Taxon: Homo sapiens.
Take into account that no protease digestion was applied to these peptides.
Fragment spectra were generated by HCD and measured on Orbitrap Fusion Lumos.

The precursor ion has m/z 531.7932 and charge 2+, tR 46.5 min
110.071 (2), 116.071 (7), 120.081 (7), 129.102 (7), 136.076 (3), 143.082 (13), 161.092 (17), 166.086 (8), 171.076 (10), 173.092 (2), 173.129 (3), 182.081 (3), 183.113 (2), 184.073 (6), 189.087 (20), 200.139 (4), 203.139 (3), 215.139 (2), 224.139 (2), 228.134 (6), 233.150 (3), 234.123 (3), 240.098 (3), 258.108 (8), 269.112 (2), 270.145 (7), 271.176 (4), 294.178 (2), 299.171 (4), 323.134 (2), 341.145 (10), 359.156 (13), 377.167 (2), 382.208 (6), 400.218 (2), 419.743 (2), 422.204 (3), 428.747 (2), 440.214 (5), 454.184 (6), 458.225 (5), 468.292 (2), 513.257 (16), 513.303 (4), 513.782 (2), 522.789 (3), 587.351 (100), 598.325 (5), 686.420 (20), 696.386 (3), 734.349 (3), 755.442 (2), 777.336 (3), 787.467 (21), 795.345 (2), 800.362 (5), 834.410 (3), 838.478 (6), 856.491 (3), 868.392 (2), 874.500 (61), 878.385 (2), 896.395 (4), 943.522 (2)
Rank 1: STSTVPRITT
Estimated probability: 98%
Modifications: none | Precursor mass error: +0.1 ppm | Bonds covered: 5 of 9 | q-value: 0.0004 | Source protein: Electron transfer flavoprotein-ubiquinone oxidoreductase, mitochondrial (ETFDH, Q16134) | Protein positions: 35-44 | Measured neutral mass: 1061.572 Da
Fragment ions:
110.071 2 n/a
116.071 7 n/a
120.081 7 n/a
129.102 7 n/a
136.076 3 n/a
143.082 13 n/a
161.092 17 a2
166.086 8 n/a
171.076 10 b2-H2O
173.092 2 n/a
173.129 3 n/a
182.081 3 n/a
183.113 2 n/a
184.073 6 n/a
189.087 20 b2
200.139 4 n/a
203.139 3 n/a
215.139 2 IT internal
224.139 2 n/a
228.134 6 n/a
233.150 3 n/a
234.123 3 n/a
240.098 3 n/a
258.108 8 b3-H2O
269.112 2 n/a
270.145 7 n/a
271.176 4 n/a
294.178 2 y5^2
299.171 4 n/a
323.134 2 n/a
341.145 10 n/a
359.156 13 b4-H2O
377.167 2 b4
382.208 6 n/a
400.218 2 n/a
419.743 2 n/a
422.204 3 n/a
428.747 2 y8-H2O^2
440.214 5 n/a
454.184 6 n/a
458.225 5 b5-H2O
468.292 2 PRIT internal
513.257 16 n/a
513.303 4 n/a
513.782 2 n/a
522.789 3 precursor-H2O^2
587.351 100 y5
598.325 5 n/a
686.420 20 y6
696.386 3 n/a
734.349 3 n/a
755.442 2 n/a
777.336 3 n/a
787.467 21 y7
795.345 2 n/a
800.362 5 n/a
834.410 3 n/a
838.478 6 n/a
856.491 3 y8-H2O
868.392 2 n/a
874.500 61 y8
878.385 2 n/a
896.395 4 n/a
943.522 2 b9